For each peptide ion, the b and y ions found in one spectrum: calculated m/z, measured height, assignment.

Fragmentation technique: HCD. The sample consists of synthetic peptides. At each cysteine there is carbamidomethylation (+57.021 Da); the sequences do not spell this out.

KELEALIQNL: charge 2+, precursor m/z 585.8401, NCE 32
[132.10,180](y1) [246.14,260](y2) [258.14,70](b2) [342.70,30](b6 2+) [371.23,130](b3) [374.20,80](y3) [500.27,90](b4) [571.31,240](b5)
[684.39,1000](b6) [797.48,580](b7) [925.54,200](b8) [1039.58,60](b9)

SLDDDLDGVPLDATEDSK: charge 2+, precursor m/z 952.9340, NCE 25
[201.12,20](b2) [234.14,10](y2) [316.15,20](b3) [349.17,10](y3) [431.18,50](b4) [478.21,20](y4) [546.20,50](b5) [579.26,40](y5)
[650.30,20](y6) [659.29,50](b6) [765.33,50](y7) [774.32,40](b7) [831.34,20](b8) [930.41,170](b9) [975.46,1000](y9) [1074.53,40](y10)
[1131.55,130](y11) [1246.58,130](y12) [1474.69,10](y14)

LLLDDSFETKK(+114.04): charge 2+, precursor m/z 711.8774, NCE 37
[227.18,1000](b2) [261.16,540](y1) [340.26,20](b3) [389.25,830](y2) [455.29,30](b4) [490.30,760](y3) [619.34,270](y4) [766.41,180](y5)
[853.44,250](y6) [968.47,210](y7) [1083.50,330](y8) [1196.58,230](y9) [1309.66,30](y10)

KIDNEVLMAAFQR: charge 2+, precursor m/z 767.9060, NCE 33
[175.12,433](y1) [242.19,164](b2) [303.18,90](y2) [357.21,313](b3) [450.25,134](y3) [471.26,45](b4) [521.28,239](y4) [592.32,433](y5)
[600.30,119](b5) [699.37,119](b6) [723.36,687](y6) [812.45,75](b7) [836.44,1000](y7) [935.51,716](y8) [943.49,45](b8) [1014.53,30](b9)
[1064.56,254](y9) [1085.57,30](b10) [1178.60,388](y10) [1293.63,702](y11) [1406.71,194](y12)

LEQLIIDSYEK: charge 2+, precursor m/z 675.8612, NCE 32
[147.11,140](y1) [243.13,530](b2) [276.16,140](y2) [371.19,810](b3) [434.23,20](y7 2+) [484.28,260](b4) [526.25,460](y4) [597.36,50](b5)
[641.28,580](y5) [754.36,1000](y6) [867.45,940](y7) [980.53,550](y8) [1108.59,280](y9) [1237.63,50](y10)

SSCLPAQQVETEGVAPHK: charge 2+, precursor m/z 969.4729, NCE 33
[147.11,20](y1) [175.07,40](b2) [284.17,170](y2) [335.10,700](b3) [381.22,620](y3) [448.19,160](b4) [452.26,360](y4) [545.24,20](b5)
[608.35,240](y6) [616.28,30](b6) [697.36,30](y13 2+) [737.39,250](y7) [744.33,30](b7) [745.88,690](y14 2+) [802.43,160](y15 2+) [838.44,270](y8)
[872.39,30](b8) [967.48,420](y9) [971.46,20](b9) [1066.55,450](y10) [1194.61,260](y11) [1322.67,130](y12) [1393.71,150](y13) [1490.76,1000](y14)

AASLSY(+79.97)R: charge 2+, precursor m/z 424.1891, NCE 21
[143.08,370](b2) [175.12,30](y1) [230.11,140](b3) [309.64,40](y4 2+) [353.15,230](y5 2+) [388.67,90](y6 2+) [418.15,70](y2) [505.18,700](y3)
[618.26,260](y4) [705.30,1000](y5) [776.33,60](y6)

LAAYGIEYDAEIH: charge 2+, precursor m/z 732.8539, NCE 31
[156.08,640](y1) [185.13,1000](b2) [256.17,800](b3) [269.16,350](y2) [398.20,110](y3) [419.23,40](b4) [469.24,220](y4) [476.25,130](b5)
[584.27,180](y5) [589.33,30](b6) [605.27,80](y10 2+) [718.38,10](b7) [747.33,350](y6) [876.37,530](y7) [989.46,160](y8) [1046.48,580](y9)
[1209.54,210](y10) [1280.58,110](y11) [1351.62,30](y12)

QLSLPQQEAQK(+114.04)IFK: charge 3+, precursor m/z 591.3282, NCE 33
[147.11,180](y1) [242.15,100](b2) [294.18,280](y2) [329.18,60](b3) [407.27,110](y3) [424.75,30](y6 2+) [442.27,100](b4) [539.32,40](b5)
[617.33,40](y9 2+) [665.86,1000](y10 2+) [667.38,80](b6) [722.40,70](y11 2+) [777.46,230](y5) [813.44,20](b13 2+) [848.50,430](y6) [977.54,370](y7)
[1105.60,340](y8) [1233.66,40](y9) [1330.71,60](y10)

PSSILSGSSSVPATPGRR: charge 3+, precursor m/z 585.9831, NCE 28
[175.12,20](y1) [185.09,90](b2) [272.12,70](b3) [377.72,60](y7 2+) [385.21,90](b4) [485.29,10](y4) [498.29,40](b5) [514.29,20](y10 2+)
[557.80,40](y11 2+) [585.32,310](b6) [586.31,1000](y12 2+) [629.83,560](y13 2+) [686.37,600](y14 2+) [742.91,130](y15 2+) [754.43,40](y7) [786.43,410](y16 2+)
[829.94,400](y17 2+)

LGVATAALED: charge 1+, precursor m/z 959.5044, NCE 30
[171.11,73](b2) [263.09,183](y2) [270.18,329](b3) [341.22,512](b4) [376.17,219](y3) [442.27,232](b5) [447.21,73](y4) [513.30,476](b6)
[518.25,85](y5) [584.34,1000](b7) [619.29,85](y6) [697.42,207](b8) [826.47,61](b9) [846.42,61](y9)

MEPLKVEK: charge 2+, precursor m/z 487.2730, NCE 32
[147.11,80](y1) [261.09,500](b2) [276.16,40](y2) [357.23,960](y6 2+) [375.22,120](y3) [421.75,10](y7 2+) [503.32,150](y4) [616.40,90](y5)
[713.46,1000](y6) [842.50,50](y7)

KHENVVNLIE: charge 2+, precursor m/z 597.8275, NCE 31
[148.06,190](y1) [261.14,290](y2) [266.16,60](b2) [354.20,70](b6 2+) [374.23,40](y3) [395.20,30](b3) [411.22,430](b7 2+) [467.76,410](b8 2+)
[509.25,20](b4) [524.30,40](b9 2+) [608.32,170](b5) [707.38,190](b6) [821.43,700](b7) [934.51,1000](b8) [1047.59,80](b9)